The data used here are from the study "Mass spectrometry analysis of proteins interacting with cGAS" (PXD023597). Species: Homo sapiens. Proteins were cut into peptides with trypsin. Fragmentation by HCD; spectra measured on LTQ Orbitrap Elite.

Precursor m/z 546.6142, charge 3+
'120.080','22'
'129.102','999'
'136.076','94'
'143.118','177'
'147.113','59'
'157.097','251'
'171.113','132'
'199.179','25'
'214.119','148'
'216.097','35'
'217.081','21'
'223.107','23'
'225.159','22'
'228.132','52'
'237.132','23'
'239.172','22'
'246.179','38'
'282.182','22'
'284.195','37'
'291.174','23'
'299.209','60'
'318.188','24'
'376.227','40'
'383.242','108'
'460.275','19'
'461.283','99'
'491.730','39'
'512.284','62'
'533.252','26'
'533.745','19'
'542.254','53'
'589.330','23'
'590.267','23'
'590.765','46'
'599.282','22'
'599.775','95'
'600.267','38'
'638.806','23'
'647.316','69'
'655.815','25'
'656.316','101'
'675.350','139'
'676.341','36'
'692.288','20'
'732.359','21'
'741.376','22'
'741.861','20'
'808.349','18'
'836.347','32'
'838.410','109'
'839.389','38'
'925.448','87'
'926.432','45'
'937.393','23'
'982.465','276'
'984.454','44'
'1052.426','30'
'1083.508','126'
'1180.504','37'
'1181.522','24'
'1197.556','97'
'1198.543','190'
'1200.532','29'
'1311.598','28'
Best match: GVGLLN[Deamidated]TGSYYEHVK
Reliability: 90%
Could also be: GVGLLNTGSYYEHVK with an M+1 precursor (5%)
Modifications: deamidation on N6 | Elemental formula: C74H112N18O24 | Cleavages seen: 13 of 14 | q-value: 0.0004 | Protein match: Cyclic GMP-AMP synthase (CGAS, Q8N884) | Protein positions: 205-219 | Taxon: Homo sapiens | Neutral mass: 1636.821 Da | Order not fixed by the main ion series: G1-V2
Explained peaks, taking the likeliest candidate:
ion	m/z
a2	129.10
y8	982.47
b2	157.10
y10	1198.54
int(GL-CO)	143.12
b3	214.12
y5	675.35
int(GL)	171.11
y9	1083.51
y6	838.41
y3	383.24
y11²⁺	656.32
y10²⁺	599.78
immonium Y	136.08
y7	925.45
y11-H2O²⁺	647.32
y4	512.28
y1	147.11
y9²⁺	542.25
y10-H2O²⁺	590.77
y8²⁺	491.73
y2	246.18
int(GLL)	284.20
y9-H2O²⁺	533.25
y10-NH3	1181.52
y13²⁺	741.38
int(N[Deamidated]T)	217.08
y13-H2O²⁺	732.36
y9-NH3²⁺	533.75